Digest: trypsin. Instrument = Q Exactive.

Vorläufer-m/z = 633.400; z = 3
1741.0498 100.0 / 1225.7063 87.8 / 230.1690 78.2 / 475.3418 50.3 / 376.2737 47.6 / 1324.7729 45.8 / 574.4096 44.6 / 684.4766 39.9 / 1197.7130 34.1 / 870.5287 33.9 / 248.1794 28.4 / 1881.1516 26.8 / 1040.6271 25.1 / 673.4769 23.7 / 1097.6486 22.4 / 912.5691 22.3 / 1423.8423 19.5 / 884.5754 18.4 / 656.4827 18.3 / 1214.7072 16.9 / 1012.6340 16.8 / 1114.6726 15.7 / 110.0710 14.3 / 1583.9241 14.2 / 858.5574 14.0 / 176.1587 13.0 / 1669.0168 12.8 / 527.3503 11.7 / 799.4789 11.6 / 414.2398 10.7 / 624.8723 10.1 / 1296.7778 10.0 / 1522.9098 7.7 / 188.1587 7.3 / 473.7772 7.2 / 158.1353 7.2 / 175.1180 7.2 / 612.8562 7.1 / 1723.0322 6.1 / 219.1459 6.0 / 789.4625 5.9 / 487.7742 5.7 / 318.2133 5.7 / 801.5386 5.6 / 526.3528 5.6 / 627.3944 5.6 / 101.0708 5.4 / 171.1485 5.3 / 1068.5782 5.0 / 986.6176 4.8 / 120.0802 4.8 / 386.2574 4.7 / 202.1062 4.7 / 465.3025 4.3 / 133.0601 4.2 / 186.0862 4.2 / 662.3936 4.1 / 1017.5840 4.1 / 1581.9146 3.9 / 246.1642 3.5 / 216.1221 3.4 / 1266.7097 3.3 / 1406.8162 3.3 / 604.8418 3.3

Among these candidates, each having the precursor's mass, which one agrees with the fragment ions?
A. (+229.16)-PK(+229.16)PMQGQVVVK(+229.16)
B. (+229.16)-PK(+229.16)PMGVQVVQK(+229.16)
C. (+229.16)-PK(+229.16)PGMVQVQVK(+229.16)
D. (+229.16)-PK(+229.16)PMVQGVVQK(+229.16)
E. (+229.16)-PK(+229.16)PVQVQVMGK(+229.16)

A - (+229.16)-PK(+229.16)PMQGQVVVK(+229.16).

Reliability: high
What each peak is:
1225.7063 → b7
230.1690 → tag ion
475.3418 → y2
376.2737 → y1
1324.7729 → b8
574.4096 → y3
684.4766 → b2
1197.7130 → a7
1040.6271 → b5
673.4769 → y4
1097.6486 → b6
912.5691 → b4
1423.8423 → b9
884.5754 → a4
656.4827 → a2
1214.7072 → y9
1012.6340 → a5
858.5574 → y6
1296.7778 → a8
1522.9098 → b10
801.5386 → y5
627.3944 → parent-H2O^3
101.0708 → Q immonium
986.6176 → y7
186.0862 → int. QG
1406.8162 → b9-NH3
604.8418 → b7-NH3^2